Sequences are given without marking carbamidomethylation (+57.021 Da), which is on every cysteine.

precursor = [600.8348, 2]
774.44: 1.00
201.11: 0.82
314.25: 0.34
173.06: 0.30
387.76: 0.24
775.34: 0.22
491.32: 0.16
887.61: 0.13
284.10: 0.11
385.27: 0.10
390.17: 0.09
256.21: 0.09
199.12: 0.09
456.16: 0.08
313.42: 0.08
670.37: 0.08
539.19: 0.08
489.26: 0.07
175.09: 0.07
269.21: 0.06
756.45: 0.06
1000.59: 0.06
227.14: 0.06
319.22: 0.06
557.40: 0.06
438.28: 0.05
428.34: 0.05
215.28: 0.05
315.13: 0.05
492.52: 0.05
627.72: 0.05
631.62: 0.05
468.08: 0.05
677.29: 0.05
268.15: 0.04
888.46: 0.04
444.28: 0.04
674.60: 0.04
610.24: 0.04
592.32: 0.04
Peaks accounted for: 319.22 y3 +TAK, 390.17 y4 +A, 491.32 y5 +T, 677.29 y6 +W, 774.44 y7 +P, 387.76 y7 2+, 887.61 y8 +L, 444.28 y8 2+, 1000.59 y9 +L, 201.11 b2 +AE, 314.25 b3 +L, 756.45 y7-H2O, 173.06 a2, 775.34 y7 M+1, 888.46 y8 M+1
Best hit: AELLPWTATAK, 99%
Modified residues: none
Mass error: +0.0 ppm
Explained intensity: 70%
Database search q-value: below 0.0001
Organism: Mycolicibacterium smegmatis
Precursor neutral mass: 1199.655 Da

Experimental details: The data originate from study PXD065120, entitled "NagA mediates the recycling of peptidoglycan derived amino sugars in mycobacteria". Organism: Mycolicibacterium smegmatis. Sample conditions: material: whole cells; medium: Middlebrook 7H9; time: mid-exponential phase (OD600 0.8); genotype: nagA deletion mutant. Enzyme used for proteolysis: trypsin. Instrument used: Orbitrap Fusion. The fragment scans are low resolution (about ±0.5 m/z).